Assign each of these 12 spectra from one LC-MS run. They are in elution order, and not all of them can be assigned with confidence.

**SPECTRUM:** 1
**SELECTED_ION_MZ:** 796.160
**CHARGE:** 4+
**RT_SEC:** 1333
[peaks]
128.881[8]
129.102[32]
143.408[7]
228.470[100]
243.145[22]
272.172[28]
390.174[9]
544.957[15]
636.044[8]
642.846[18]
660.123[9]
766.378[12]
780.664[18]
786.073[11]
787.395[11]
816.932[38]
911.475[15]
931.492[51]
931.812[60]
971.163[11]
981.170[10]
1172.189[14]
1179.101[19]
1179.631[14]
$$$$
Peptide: GGKM[+15.9949]PGGPKPGGGPGLSTPGGHPKPPHRGGGEPR (confidence 0.60)
Peak assignments: 272.17: y2 | 642.85: y12^2 | 816.93: y16^2 | 544.96: y16^3 | 786.07: y25^3 | 931.49: y30^3 | 243.15: b3 | 390.17: b4 | 766.38: b18-H2O^2

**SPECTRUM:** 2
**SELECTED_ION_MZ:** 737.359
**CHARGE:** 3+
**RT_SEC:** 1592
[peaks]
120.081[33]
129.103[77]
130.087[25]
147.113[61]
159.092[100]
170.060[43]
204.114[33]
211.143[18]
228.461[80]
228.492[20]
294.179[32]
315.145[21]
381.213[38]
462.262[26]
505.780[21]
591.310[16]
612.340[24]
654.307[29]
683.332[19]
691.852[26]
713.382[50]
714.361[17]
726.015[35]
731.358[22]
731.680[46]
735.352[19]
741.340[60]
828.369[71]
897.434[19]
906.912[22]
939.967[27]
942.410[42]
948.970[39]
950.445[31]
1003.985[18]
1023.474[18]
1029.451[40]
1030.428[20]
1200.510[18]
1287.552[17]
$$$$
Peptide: WQNRKPLSGNSNSSGSESFK (confidence 0.99)
Modified residues: none | Cleavages seen: 12 of 19 | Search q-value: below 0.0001 | Organism: Homo sapiens
Peak assignments: 147.11: y1 | 294.18: y2 | 381.21: y3 | 654.31: y6 | 741.34: y7 | 828.37: y8 | 942.41: y9 | 1029.45: y10 | 1200.51: y12 | 1287.55: y13 | 315.15: b2 | 713.38: b5 | 462.26: b7^2 | 505.78: b8^2 | 591.31: b10^2 | 691.85: b12^2 | 129.10: y1-H2O | 130.09: y1-NH3 | 1003.99: y19-NH3^2 | 683.33: b12-NH3^2 | 906.91: b17-NH3^2 | 1023.47: b19-H2O^2 | 731.36: precursor-H2O^3 | 731.68: precursor-NH3^3 | 211.14: int(PL) | 120.08: immonium F | 159.09: immonium W

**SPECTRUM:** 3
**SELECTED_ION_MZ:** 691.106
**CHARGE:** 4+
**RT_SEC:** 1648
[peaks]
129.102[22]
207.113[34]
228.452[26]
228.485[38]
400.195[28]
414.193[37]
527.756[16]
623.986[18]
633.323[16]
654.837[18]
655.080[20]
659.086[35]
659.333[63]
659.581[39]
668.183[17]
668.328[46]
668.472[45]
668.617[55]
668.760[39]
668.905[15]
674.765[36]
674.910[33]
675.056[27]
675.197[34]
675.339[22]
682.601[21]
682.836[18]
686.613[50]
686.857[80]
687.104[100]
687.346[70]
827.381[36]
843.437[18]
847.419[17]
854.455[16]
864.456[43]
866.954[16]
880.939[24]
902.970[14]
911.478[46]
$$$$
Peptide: SFSRPDHLNSHVRQVHSTERPFK (confidence 0.60)
Peak assignments: 864.46: y7 | 854.46: y14^2 | 911.48: y15^2 | 827.38: b7 | 414.19: b7^2 | 527.76: b9^2 | 633.32: b16^3 | 129.10: y1-H2O | 902.97: y15-NH3^2 | 207.11: a2 | 686.86: precursor-NH3^4 | 687.10: precursor-NH3^4 13C

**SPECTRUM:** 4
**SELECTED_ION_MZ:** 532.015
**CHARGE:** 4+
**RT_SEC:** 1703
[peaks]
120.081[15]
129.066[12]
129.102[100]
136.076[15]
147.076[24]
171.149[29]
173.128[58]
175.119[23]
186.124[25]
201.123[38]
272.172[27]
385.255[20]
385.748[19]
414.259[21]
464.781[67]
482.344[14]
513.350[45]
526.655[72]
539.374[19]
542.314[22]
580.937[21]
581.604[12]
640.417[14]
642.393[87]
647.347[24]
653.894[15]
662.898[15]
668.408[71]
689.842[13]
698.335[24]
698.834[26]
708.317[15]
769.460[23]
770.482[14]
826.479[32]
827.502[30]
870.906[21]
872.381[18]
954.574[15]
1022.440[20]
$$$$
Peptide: TVLAPGNDRNSDTHGTLGSGR (confidence 0.60)
Peak assignments: 175.12: y1 | 647.35: y7 | 870.91: y17^2 | 580.94: y17^3 | 201.12: b2 | 173.13: a2

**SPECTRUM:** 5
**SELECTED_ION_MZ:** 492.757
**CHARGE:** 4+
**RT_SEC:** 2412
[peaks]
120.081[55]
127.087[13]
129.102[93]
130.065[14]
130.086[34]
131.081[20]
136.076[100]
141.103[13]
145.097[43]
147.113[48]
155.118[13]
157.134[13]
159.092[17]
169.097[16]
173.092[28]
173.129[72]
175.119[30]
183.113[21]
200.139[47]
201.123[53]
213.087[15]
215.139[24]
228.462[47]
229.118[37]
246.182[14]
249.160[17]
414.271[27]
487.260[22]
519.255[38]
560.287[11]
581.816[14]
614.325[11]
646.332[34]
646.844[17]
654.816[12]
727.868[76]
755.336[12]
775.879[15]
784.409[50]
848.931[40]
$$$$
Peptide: ATVELYEDRKEGYPAVK (confidence 0.99)
Modified residues: none | Cleavages seen: 9 of 16 | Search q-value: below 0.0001 | Organism: Homo sapiens
Peak assignments: 147.11: y1 | 246.18: y2 | 414.27: y4 | 581.82: y10^2 | 646.33: y11^2 | 727.87: y12^2 | 784.41: y13^2 | 848.93: y14^2 | 173.09: b2 | 129.10: y1-H2O | 130.09: y1-NH3 | 145.10: a2 | 136.08: immonium Y

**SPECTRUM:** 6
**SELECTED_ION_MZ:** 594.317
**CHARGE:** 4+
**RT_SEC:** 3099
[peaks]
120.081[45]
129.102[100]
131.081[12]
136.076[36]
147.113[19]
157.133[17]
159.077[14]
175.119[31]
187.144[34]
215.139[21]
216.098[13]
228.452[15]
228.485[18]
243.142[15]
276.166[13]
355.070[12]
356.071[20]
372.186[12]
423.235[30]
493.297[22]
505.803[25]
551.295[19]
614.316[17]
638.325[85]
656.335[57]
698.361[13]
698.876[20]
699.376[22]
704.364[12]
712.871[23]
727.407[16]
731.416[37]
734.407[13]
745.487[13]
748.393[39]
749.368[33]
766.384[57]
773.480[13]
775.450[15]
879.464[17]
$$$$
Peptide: NKELEIAQDRNIAIQSQFTR (confidence 0.99)
Modified residues: none | Cleavages seen: 13 of 19 | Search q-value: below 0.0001 | Organism: Homo sapiens
Peak assignments: 175.12: y1 | 276.17: y2 | 423.24: y3 | 551.30: y4 | 638.33: y5 | 766.38: y6 | 879.46: y7 | 243.14: b2 | 372.19: b3 | 614.32: b5 | 727.41: b6 | 656.34: b11^2 | 712.87: b12^2 | 748.39: b13^2 | 749.37: y6-NH3 | 704.36: b12-NH3^2 | 216.10: int(QS) | 120.08: immonium F

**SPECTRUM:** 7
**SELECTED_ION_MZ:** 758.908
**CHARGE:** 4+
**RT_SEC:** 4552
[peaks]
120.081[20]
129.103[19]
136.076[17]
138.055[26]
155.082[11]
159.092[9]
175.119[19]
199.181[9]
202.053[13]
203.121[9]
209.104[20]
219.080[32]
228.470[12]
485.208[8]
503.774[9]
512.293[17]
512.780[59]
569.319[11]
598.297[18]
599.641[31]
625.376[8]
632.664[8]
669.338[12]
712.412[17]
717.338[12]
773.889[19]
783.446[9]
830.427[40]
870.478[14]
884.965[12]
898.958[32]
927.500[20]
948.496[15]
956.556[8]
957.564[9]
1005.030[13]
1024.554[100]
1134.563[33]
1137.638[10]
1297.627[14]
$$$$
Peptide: IIFFLVCSTLTHVAFSGIFNKRDFTR (confidence 0.60)
Peak assignments: 175.12: y1 | 948.50: y16^2 | 632.66: y16^3 | 1005.03: y17^2 | 1024.55: b9 | 1137.64: b10 | 199.18: a2 | 120.08: immonium F

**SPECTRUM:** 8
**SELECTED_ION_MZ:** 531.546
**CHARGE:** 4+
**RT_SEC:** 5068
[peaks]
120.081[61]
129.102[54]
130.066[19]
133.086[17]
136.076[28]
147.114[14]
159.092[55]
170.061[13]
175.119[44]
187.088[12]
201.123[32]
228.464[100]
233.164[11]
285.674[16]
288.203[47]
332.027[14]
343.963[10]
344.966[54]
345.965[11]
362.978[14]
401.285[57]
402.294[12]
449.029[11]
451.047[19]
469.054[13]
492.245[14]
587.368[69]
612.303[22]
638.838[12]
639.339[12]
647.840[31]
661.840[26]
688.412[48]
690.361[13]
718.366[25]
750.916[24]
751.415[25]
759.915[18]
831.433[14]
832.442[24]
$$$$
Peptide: KTDFIPYRDSVLTWLLR (confidence 0.99)
Modified residues: none | Cleavages seen: 9 of 16 | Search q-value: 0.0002
Peak assignments: 175.12: y1 | 288.20: y2 | 401.29: y3 | 587.37: y4 | 688.41: y5 | 759.92: y12^2 | 492.25: b4 | 612.30: b10^2 | 661.84: b11^2 | 285.67: y4-NH3^2 | 750.92: y12-H2O^2 | 751.42: y12-NH3^2 | 120.08: immonium F | 136.08: immonium Y | 159.09: immonium W

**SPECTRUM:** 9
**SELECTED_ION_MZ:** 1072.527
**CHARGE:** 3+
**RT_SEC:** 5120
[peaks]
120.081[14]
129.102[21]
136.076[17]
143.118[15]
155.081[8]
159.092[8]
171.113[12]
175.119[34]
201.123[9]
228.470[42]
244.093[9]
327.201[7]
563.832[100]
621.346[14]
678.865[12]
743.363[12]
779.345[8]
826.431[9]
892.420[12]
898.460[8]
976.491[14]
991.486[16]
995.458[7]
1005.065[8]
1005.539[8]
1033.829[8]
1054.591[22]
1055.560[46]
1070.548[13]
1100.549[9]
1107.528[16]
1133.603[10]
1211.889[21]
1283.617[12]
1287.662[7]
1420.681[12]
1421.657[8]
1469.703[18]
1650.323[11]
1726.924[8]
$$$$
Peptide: DLVGMGHHFLPSEPTKWNVEDVYEFIR (confidence 0.60)
Peak assignments: 175.12: y1 | 826.43: y6 | 1283.62: y10 | 1469.70: y11 | 898.46: y14^2 | 1107.53: b10 | 1420.68: b13 | 201.12: a2 | 327.20: int(PTK) | 120.08: immonium F | 136.08: immonium Y | 159.09: immonium W

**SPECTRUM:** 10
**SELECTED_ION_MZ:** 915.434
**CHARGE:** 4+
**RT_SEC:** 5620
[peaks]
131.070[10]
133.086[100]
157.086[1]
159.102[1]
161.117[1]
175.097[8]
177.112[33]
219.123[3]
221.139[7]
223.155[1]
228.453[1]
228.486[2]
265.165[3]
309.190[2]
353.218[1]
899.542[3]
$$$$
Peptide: MLDAKEQEMTEMRDVM[+15.9949]QQQLAEYQELLDVK (confidence 0.15); or MLDAKEQEM[+15.9949]TEMRDVMQQQLAEYQELLDVK (confidence 0.15); or M[+15.9949]LDAKEQEMTEMRDVMQQQLAEYQELLDVK (confidence 0.15); or MLDAKEQEMTEM[+15.9949]RDVMQQQLAEYQELLDVK (confidence 0.15)
Too few site-determining ions to place the modification firmly.
Peak assignments for the leading candidate: nothing assigned

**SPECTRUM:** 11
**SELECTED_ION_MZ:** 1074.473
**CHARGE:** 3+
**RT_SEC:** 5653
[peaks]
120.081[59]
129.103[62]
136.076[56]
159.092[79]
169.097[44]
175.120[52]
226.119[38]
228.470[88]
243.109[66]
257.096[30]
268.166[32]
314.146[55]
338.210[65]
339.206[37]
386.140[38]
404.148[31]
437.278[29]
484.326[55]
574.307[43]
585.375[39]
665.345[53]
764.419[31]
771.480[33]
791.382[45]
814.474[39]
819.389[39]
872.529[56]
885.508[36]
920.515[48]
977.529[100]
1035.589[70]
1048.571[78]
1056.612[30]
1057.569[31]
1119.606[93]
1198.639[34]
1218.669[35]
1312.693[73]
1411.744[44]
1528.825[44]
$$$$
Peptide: VFAWGM[+15.9949]GTNYQLGTGQDEDAWSPVEMMGK (confidence 0.55)
Peak assignments: 791.38: y7 | 129.10: y1-H2O | 120.08: immonium F | 136.08: immonium Y | 159.09: immonium W

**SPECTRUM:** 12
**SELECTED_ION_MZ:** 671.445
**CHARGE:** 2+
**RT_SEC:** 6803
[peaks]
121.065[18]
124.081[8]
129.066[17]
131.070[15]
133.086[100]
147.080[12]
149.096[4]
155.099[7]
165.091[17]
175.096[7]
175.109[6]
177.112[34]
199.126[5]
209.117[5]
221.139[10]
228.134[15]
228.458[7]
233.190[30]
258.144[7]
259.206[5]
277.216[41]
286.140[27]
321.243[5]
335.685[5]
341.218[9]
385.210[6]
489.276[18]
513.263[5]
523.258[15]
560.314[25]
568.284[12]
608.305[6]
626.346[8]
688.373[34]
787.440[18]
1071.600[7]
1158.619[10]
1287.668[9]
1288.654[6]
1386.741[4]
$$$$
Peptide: none found

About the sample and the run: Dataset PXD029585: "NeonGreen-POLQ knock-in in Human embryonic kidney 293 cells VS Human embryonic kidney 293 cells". Sample origin: Homo sapiens. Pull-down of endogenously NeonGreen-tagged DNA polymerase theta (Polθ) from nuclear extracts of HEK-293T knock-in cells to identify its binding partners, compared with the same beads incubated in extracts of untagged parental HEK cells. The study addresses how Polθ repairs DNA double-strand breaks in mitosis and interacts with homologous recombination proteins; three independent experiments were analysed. Sample details: strain: HEK-293T; material: nuclear extract; extract: mNeonGreen-Trap immunoprecipitation. Digestion protease: trypsin. Peptides were fragmented with HCD and the spectra were recorded on Orbitrap Exploris 480.